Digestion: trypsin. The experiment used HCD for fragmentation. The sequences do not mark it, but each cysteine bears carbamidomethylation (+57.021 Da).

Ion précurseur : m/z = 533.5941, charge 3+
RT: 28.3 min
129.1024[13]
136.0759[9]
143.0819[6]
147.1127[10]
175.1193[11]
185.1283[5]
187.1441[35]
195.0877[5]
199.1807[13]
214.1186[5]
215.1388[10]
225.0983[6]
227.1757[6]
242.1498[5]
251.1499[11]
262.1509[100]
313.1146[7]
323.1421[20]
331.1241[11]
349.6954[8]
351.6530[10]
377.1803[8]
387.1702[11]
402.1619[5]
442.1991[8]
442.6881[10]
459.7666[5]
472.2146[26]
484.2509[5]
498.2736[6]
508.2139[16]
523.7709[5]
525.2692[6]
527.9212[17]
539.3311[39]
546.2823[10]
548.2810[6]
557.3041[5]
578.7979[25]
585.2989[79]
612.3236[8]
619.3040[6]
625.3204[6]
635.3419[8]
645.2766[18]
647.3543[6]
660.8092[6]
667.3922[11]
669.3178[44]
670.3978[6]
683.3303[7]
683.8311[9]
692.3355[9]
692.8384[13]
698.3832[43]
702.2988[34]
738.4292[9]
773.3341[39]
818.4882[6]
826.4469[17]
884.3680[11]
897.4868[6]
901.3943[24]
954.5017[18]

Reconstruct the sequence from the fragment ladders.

A precursor at m/z 533.5941 with charge 3+ means a neutral mass of 1597.760 Da.

Series: y; read from: C-terminus; start: water plus a proton (19.018):
y1 175.1193: +156.1015 = R
y2 262.1509: +87.0316 = S
y3 377.1803: +115.0294 = D
y4 508.2139: +131.0336 = M
y5 645.2766: +137.0627 = H
y6 702.2988: +57.0222 = G
y7 773.3341: +71.0353 = A
y8 901.3943: +128.0602 = Q
Gap from the last y ion to MH+: 697.37 = residues not identified by this step

Stepping through the b ions from the N-terminus, beginning from a proton (1.007):
b? 472.2146: +471.2073 = residues not identified by this step
b? 585.2989: +113.0843 = L/I
b? 698.3832: +113.0843 = L/I
b? 826.4469: +128.0637 = Q
b? 897.4868: +71.0399 = A
b? 954.5017: +57.0149 = G

What the steps support is [471.2073]LLQAGHMDSR; they leave the rest open. Mass does not tell L from I, so L stands for either.

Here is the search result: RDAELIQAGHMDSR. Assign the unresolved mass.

RDAE accounts for the 471.2073 gap (calc. 471.208).
Whole peptide: calculated 1597.763 Da, measured 1597.760.

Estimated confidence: 99%
Ion assignments: 175.1193 y1 | 262.1509 y2 | 377.1803 y3 | 508.2139 y4 | 645.2766 y5 | 323.1421 y5^2+ | 702.2988 y6 | 351.6530 y6^2+ | 773.3341 y7 | 387.1702 y7^2+ | 901.3943 y8 | 472.2146 b4 | 585.2989 b5 | 698.3832 b6 | 349.6954 b6^2+ | 826.4469 b7 | 897.4868 b8 | 954.5017 b9 | 546.2823 b10^2+ | 669.3178 b12^2+ | 884.3680 y8-17 | 442.1991 y8-18^2+ | 442.6881 y8-17^2+ | 660.8092 b12-17^2+ | 557.3041 a5 | 527.9212 p-17^3+ | 195.0877 internal GH | 199.1807 internal LI-28 | 227.1757 internal LI | 242.1498 internal IQ